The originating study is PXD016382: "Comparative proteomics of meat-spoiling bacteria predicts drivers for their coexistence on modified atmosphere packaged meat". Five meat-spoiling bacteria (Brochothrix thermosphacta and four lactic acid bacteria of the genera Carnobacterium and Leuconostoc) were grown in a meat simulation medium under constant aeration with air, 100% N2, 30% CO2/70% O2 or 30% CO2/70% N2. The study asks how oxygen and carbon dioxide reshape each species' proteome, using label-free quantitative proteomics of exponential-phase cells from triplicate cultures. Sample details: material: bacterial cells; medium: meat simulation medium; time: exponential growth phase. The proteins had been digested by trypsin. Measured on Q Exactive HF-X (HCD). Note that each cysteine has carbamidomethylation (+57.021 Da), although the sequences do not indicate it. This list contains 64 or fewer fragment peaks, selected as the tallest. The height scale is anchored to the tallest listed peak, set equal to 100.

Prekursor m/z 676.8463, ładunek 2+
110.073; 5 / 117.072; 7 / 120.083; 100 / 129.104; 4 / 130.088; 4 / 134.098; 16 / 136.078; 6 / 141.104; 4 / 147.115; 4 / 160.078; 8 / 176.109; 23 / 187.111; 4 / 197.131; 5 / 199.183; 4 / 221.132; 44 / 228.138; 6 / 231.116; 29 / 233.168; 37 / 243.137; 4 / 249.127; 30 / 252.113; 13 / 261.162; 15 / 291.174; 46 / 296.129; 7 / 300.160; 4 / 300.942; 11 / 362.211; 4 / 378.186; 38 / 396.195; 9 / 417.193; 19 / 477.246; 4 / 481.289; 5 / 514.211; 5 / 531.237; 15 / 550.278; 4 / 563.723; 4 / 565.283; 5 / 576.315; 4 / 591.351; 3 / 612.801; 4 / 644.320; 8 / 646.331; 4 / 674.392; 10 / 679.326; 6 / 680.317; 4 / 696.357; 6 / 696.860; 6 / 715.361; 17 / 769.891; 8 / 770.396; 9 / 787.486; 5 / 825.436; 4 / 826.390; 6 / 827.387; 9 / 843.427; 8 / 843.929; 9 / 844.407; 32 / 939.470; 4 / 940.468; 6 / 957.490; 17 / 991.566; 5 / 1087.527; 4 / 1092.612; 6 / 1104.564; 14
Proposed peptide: FTFIEAINHNF
Match probability: 99%
Elemental formula: C65H89N15O17; Monoisotopic mass: 1351.6561 Da; Cleavages seen: 7 of 10; Neutral mass: 1351.678 Da; Order not fixed by the main ion series: F1-T2, H9-F11
Peak labels:
| m/z | ion |
|---|---|
| 417.193 | y3 +HNF |
| 531.237 | y4 +N |
| 644.320 | y5 +I |
| 715.361 | y6 +A |
| 844.407 | y7 +E |
| 957.490 | y8 +I |
| 1104.564 | y9 +F |
| 249.127 | b2 +FT |
| 396.195 | b3 +F |
| 514.211 | y4-NH3 |
| 826.390 | y7-H2O |
| 827.387 | y7-NH3 |
| 939.470 | y8-H2O |
| 940.468 | y8-NH3 |
| 1087.527 | y9-NH3 |
| 231.116 | b2-H2O |
| 378.186 | b3-H2O |
| 221.132 | a2 |
| 228.138 | internal IN |
| 233.168 | internal FI-CO |
| 243.137 | internal IE |
| 252.113 | internal NH |
| 261.162 | internal FI |
| 362.211 | internal TFI |
| 110.073 | imm H |
| 120.083 | imm F |